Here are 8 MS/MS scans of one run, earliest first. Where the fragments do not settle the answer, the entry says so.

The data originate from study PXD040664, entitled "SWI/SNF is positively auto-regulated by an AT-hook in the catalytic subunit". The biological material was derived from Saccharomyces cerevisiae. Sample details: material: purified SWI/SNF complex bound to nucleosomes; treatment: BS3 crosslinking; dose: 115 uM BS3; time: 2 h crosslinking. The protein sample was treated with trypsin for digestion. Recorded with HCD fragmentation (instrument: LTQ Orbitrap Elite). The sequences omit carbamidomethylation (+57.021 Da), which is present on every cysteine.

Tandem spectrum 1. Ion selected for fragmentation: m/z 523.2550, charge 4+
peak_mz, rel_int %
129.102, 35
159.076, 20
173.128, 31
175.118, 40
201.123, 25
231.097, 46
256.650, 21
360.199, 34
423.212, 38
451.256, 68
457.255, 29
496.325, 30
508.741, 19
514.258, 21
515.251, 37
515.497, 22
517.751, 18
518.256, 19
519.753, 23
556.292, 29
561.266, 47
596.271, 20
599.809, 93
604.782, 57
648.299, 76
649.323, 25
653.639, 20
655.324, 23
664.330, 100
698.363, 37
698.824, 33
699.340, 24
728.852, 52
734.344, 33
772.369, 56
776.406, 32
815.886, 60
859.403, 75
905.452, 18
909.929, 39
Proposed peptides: {"QHRISATSSSEESSNKGQR at M+1": "65%", "Q[Deamidated]HRISATSSSEESSNKGQR": "30%"}
Protein match: Regulatory protein GAL4 (GAL4, P04386)
Residues: 124-142
Fragment annotation (best match): 175.118 -> y1; 360.199 -> y3; 508.741 -> y9-H2O++; 517.751 -> y9++; 518.256 -> y9++ isotope; 519.753 -> b10-NH3++; 561.266 -> y10++; 596.271 -> y11-NH3++; 604.782 -> y11++; 648.299 -> y12++; 698.824 -> y13++; 734.344 -> y14++; 776.406 -> y7; 905.452 -> y8

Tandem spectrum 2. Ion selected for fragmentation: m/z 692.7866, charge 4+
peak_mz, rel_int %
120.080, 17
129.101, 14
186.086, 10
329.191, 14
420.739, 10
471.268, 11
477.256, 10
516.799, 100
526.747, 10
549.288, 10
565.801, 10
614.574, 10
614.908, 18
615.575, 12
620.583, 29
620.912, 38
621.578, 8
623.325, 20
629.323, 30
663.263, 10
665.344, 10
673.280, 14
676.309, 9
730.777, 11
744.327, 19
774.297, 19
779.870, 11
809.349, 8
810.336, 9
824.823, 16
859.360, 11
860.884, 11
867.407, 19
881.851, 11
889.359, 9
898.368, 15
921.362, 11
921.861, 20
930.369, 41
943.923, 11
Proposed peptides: {"SSSASNEFVPNTSDNNNNSN[Deamidated]NHNM[Oxidation]R": "30%", "SSSASNEFVPNTSDNNNNSNN[Deamidated]HNM[Oxidation]R": "25%", "SSSASNEFVPNTSDNNNNSNNHN[Deamidated]M[Oxidation]R": "25%"}
Fragment annotation (best match): 120.080 -> F immonium; 620.583 -> y16+++; 620.912 -> y16+++ isotope; 663.263 -> b7; 673.280 -> y11++; 730.777 -> y12++; 774.297 -> y13++; 810.336 -> b8; 824.823 -> y14++; 881.851 -> y15++; 889.359 -> y7; 898.368 -> y16-CH4SO++; 921.362 -> y16-H2O++; 921.861 -> y16-NH3++; 930.369 -> y16++

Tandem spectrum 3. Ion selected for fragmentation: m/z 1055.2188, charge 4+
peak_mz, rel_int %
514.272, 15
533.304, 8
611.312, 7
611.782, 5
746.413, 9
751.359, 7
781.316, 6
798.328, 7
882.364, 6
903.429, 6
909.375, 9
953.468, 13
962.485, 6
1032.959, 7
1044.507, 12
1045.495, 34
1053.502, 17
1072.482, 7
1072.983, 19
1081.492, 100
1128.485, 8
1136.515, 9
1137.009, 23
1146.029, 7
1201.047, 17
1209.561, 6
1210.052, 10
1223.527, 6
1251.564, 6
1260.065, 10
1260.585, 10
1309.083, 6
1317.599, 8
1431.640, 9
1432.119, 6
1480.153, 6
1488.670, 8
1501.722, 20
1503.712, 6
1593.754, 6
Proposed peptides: {"QPTDQNNQSNLN[Deamidated]GGNNTQQPGTNSHYNNTNTDNVSGLTR at M+2": "20%", "QPTDQNNQSNLNGGNN[Deamidated]TQQPGTNSHYNNTNTDNVSGLTR at M+2": "15%", "QPTDQNNQSNLNGGN[Deamidated]NTQQPGTNSHYNNTNTDNVSGLTR at M+2": "10%"}
Fragment annotation (best match): 533.304 -> y5; 746.413 -> y7; 781.316 -> b7-NH3; 798.328 -> b7; 909.375 -> b8-NH3; 962.485 -> y9; 1032.959 -> y19++; 1072.482 -> y20-H2O++; 1072.983 -> y20-NH3++; 1081.492 -> y20++; 1136.515 -> y21-H2O++; 1137.009 -> y21-NH3++; 1201.047 -> y22-NH3++; 1209.561 -> y22++; 1223.527 -> b11-NH3; 1251.564 -> y23-NH3++; 1260.065 -> y23++; 1480.153 -> y28-NH3++; 1488.670 -> y28++

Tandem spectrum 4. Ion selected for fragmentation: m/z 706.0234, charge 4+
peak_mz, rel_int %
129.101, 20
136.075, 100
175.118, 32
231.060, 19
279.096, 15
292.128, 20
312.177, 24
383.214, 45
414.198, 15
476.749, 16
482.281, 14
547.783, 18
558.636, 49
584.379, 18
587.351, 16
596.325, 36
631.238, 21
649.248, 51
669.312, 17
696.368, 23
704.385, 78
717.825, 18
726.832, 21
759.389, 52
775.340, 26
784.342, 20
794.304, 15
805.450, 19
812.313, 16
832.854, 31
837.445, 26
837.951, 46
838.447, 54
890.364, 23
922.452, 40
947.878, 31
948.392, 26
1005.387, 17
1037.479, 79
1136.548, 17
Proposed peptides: {"M[Oxidation]KDEEYDDDDDN[Ammonia-loss]SNVDYYNVAHR": "65%", "M[Oxidation]KDEEYDDDDDNSN[Ammonia-loss]VDYYNVAHR": "5%"}
Fragment annotation (best match): 136.075 -> Y immonium; 175.118 -> y1; 231.060 -> DD internal; 279.096 -> YD internal; 312.177 -> y2; 383.214 -> y3; 482.281 -> y4; 596.325 -> y5; 631.238 -> b5-H2O; 649.248 -> b5; 669.312 -> y11++; 717.825 -> y12++; 759.389 -> y6; 775.340 -> y13++; 794.304 -> b6-H2O; 812.313 -> b6; 832.854 -> y14++; 890.364 -> y15++; 922.452 -> y7; 947.878 -> y16++; 1005.387 -> y17++; 1037.479 -> y8; 1136.548 -> y9

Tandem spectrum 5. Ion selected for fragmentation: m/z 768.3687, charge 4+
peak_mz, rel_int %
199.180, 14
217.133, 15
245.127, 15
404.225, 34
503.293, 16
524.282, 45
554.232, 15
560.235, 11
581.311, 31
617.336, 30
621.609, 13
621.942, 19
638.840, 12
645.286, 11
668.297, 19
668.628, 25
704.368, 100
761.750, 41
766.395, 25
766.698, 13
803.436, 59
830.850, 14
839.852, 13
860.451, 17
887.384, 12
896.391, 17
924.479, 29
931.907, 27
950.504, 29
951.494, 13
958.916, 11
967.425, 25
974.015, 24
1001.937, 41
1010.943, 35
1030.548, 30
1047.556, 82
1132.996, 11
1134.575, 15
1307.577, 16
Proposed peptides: {"NPM[Oxidation]SPSEQHSQHNSTLAASPFVSNVSAAR at M+3": "90%"}
Modified residues: oxidation on M3
Monoisotopic mass: 3066.4214 Da
Cleavages seen: 11 of 28
Protein match: Anaphase-promoting complex subunit CDC16 (CDC16, P09798)
Residues: 41-69
Fragment annotation: 217.133 -> PF-CO internal; 245.127 -> PF internal; 404.225 -> y4; 503.293 -> y5; 524.282 -> y10++; 560.235 -> b15+++; 617.336 -> y6; 621.609 -> b17+++; 621.942 -> b17+++ isotope; 638.840 -> y13++; 645.286 -> b18+++; 704.368 -> y7; 803.436 -> y8; 839.852 -> b15++; 887.384 -> b16-H2O++; 896.391 -> b16++; 931.907 -> b17++; 950.504 -> y9; 958.916 -> b18-NH3++; 967.425 -> b18++; 1001.937 -> b19-H2O++; 1010.943 -> b19++; 1047.556 -> y10; 1132.996 -> b21++

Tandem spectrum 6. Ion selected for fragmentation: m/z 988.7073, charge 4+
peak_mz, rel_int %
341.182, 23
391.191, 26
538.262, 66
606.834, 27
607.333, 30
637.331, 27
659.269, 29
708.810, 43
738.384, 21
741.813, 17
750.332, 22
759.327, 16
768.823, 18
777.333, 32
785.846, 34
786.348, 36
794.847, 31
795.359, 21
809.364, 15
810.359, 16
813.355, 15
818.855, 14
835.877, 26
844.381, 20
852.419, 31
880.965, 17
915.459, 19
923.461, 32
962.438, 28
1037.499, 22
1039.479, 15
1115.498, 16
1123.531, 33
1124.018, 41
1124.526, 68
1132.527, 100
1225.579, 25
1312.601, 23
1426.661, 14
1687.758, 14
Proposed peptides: {"NNSN[Deamidated]NKTSNNNNVTAVPAATPANTNNSTSNANTVFSER at M+1": "85%"}
Modified residues: deamidation on N4
Monoisotopic mass: 3949.8023 Da
Cleavages seen: 17 of 37
Protein match: SWI/SNF chromatin-remodeling complex subunit SWI1 (SWI1, P09547)
Residues: 292-329
Fragment annotation: 341.182 -> PAAT internal; 391.191 -> y3; 538.262 -> y4; 637.331 -> y5; 659.269 -> b12++; 708.810 -> b13++; 738.384 -> y6; 750.332 -> b14-H2O++; 759.327 -> b14++; 785.846 -> b15-H2O++; 786.348 -> b15-NH3++; 794.847 -> b15++; 835.877 -> b16-NH3++; 844.381 -> b16++; 852.419 -> y7; 923.461 -> y8; 962.438 -> y18++; 1037.499 -> y9; 1039.479 -> y20-H2O++; 1123.531 -> y22-H2O++; 1124.018 -> y22-NH3++; 1124.526 -> y10; 1132.527 -> y22++; 1225.579 -> y11; 1312.601 -> y12; 1426.661 -> y13; 1687.758 -> b16

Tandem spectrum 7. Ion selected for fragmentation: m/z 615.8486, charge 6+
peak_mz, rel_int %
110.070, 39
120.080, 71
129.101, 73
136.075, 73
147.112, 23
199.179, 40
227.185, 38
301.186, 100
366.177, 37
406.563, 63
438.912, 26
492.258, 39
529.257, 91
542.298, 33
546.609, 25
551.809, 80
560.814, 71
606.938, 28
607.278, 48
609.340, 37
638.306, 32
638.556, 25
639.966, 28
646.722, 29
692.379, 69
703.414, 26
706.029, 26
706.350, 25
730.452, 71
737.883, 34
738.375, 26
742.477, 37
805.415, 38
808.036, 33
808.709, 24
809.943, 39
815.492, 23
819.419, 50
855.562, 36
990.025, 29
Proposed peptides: {"SRPDRPKPVSPPCYIIDHIPGHSLLLSIKLPGK at M+2": "90%"}
Modified residues: only the fixed ones
Monoisotopic mass: 3687.0447 Da
Cleavages seen: 12 of 32
Protein match: SWI/SNF chromatin-remodeling complex subunit SNF5 (SNF5, P18480)
Residues: 762-794
Fragment annotation: 110.070 -> H immonium; 129.101 -> y1-H2O; 136.075 -> Y immonium; 147.112 -> y1; 301.186 -> y3; 366.177 -> IDH internal; 406.563 -> b11+++; 438.912 -> b12+++; 492.258 -> b13+++; 546.609 -> b14+++; 551.809 -> b10-H2O++; 560.814 -> b10++; 609.340 -> b11++; 646.722 -> y18+++; 706.029 -> b18+++; 730.452 -> y14++; 737.883 -> b13++; 742.477 -> y7; 819.419 -> b14++; 855.562 -> y8

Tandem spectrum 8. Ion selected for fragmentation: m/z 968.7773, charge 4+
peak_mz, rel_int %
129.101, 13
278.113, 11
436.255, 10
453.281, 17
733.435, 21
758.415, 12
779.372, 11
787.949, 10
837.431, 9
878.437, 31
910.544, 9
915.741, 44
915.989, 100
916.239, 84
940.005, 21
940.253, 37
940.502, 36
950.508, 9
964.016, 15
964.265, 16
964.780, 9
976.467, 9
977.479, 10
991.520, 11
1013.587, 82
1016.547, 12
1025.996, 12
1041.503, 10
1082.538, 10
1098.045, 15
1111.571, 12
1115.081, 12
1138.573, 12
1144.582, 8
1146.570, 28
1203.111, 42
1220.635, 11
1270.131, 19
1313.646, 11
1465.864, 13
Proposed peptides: {"IPHDLNFLQESYEVEHVIQIPLNKPLLTEELAK at M+2": "90%"}
Modified residues: none
Monoisotopic mass: 3869.0615 Da
Cleavages seen: 10 of 32
Protein match: Transcription initiation factor TFIID subunit 14 (TAF14, P35189)
Residues: 101-133
Fragment annotation: 129.101 -> y1-H2O; 453.281 -> PLNK internal; 733.435 -> y13++; 837.431 -> b7; 910.544 -> y16++; 915.741 -> y31++++; 915.989 -> y31++++ isotope; 916.239 -> y31++++ 2nd isotope; 940.005 -> y32++++; 940.253 -> y32++++ isotope; 940.502 -> y32++++ 2nd isotope; 950.508 -> b8; 964.016 -> prec-NH3++++; 964.265 -> prec-NH3++++ isotope; 976.467 -> b16++; 1013.587 -> y9; 1025.996 -> b17++; 1082.538 -> b18++; 1146.570 -> b19++; 1203.111 -> b20++; 1465.864 -> y13